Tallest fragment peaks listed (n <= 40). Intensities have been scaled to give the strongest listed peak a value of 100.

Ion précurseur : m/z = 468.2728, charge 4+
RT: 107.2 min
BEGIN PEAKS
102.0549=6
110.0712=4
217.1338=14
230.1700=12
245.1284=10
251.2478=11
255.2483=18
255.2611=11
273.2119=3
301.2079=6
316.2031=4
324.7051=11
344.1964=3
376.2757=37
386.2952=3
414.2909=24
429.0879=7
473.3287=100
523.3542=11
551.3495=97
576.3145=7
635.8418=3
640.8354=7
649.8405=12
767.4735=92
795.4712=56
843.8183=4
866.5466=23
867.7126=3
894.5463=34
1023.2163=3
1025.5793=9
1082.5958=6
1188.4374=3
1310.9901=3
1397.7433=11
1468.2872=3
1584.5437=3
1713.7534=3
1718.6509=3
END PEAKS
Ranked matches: {"[TMT6plex]-ALHPFVMGSEVPK[TMT6plex]": "secure"}
Theoretical neutral mass: 1869.0588 Da
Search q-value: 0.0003
Source protein: glutathione transferase (A0A3Q2FE54)
Organism: Cyprinodon variegatus
Measured neutral mass: 1869.062 Da
Assignments:
ion	m/z
Imm-E	102.0549
Imm-H	110.0712
int PF-CO	217.1338
whole tag	230.1700
int PF	245.1284
a1	273.2119
b1	301.2079
b4(2+)	324.7051
int PFV	344.1964
y1	376.2757
a2	386.2952
b2	414.2909
y2	473.3287
a3	523.3542
b3	551.3495
b9-H2O(2+)	576.3145
b10-H2O(2+)	640.8354
b10(2+)	649.8405
a5	767.4735
b5	795.4712
a6	866.5466
b6	894.5463
b7	1025.5793
b8	1082.5958
b11	1397.7433

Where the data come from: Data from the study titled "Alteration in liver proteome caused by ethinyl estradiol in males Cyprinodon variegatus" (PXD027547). The analysed material came from Cyprinodon variegatus. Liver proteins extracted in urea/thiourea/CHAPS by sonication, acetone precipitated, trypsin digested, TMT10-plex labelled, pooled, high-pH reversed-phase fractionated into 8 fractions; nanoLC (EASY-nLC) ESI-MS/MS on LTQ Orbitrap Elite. Recorded for this sample: run type: fraction series; material: liver; sex: male; TMT mix: 5 ethinyl estradiol 100 ng/L pools and 5 solvent control (DMSO) pools; time: 7 days exposure. The digest was prepared with trypsin. What were the spectra measured on? LTQ Orbitrap Elite.